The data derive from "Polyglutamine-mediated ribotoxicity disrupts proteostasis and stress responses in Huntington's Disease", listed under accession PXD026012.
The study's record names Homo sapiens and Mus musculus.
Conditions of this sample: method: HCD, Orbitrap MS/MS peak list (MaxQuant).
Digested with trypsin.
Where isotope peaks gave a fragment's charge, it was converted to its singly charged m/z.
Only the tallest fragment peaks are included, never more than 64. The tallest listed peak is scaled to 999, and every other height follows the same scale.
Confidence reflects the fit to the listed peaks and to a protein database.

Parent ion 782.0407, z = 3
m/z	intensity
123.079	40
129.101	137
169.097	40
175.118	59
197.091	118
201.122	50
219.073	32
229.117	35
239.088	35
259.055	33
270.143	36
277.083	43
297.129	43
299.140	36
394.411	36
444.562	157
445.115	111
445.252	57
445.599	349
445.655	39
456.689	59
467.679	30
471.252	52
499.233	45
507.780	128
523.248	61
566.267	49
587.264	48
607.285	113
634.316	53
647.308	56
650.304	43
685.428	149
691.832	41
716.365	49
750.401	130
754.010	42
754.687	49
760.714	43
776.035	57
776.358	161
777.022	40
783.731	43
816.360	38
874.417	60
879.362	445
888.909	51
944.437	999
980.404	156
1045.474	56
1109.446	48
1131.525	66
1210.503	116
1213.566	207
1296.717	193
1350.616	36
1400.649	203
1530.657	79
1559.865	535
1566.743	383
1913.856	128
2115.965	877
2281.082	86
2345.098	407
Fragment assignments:
* 944.44 = y(9)+
* 1213.57 = y(12)+
* 1400.65 = b(13)+
* 776.36 = y(7)+
* 607.29 = y(12)++
* 1131.53 = b(10)+
* 523.25 = y(10)++
* 175.12 = y(1)+
* 776.04 = prec-H2O+++
* 1045.47 = y(10)+
* 647.31 = y(6)+
* 566.27 = b(10)++
* 650.30 = b(12)++
* 691.83 = b(13)-H2O++
* 270.14 = int. PAT
Sequences that fit:
  [Acetyl]-AEM[Oxidation]KSPTKAEPATPAEAAQSDR	90%
Modified residues: acetylation on the N-terminus and oxidation on M3; Calculated mass: 2343.1013 Da; Bond coverage: 6 of 21; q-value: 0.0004; Protein's organism: Mus musculus; Observed mass: 2343.100 Da; Stretches of unproven order: A1-E10, P11-A12, P14-A15, A17-D21